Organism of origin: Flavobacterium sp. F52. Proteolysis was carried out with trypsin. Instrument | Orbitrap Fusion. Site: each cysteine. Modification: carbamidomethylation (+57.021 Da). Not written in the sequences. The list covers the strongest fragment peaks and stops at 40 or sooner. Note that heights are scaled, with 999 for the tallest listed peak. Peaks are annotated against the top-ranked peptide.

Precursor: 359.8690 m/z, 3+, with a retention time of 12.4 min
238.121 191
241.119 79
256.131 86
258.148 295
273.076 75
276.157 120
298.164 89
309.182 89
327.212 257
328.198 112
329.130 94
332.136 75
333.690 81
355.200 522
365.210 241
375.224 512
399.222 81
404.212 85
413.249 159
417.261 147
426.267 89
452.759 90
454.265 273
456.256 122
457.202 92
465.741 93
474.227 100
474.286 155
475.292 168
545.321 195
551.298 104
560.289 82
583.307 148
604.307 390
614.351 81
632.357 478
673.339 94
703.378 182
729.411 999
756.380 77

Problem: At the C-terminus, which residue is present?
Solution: Lysine, symbol K.

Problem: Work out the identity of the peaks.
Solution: {"276.157": "y2 +EK", "375.224": "y3 +V", "474.286": "y4 +V", "545.321": "y5 +A", "632.357": "y6 +S", "729.411": "y7 +P", "365.210": "y7^2", "604.307": "b6", "703.378": "b7 +V", "258.148": "y2-H2O", "614.351": "y6-H2O", "399.222": "AVVE internal", "454.265": "PSAVV internal", "583.307": "PSAVVE internal"}

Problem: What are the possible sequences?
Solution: YGKPSAVVEK (99%)

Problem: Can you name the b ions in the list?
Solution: b6 and b7.

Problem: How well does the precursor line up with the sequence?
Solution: By calculation the m/z is 359.8695, which means an error of -1.3 ppm.

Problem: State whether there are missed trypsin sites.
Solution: No.

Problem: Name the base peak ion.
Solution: m/z 729.411 represents y7, namely the last 7 residues (PSAVVEK), charge 1+.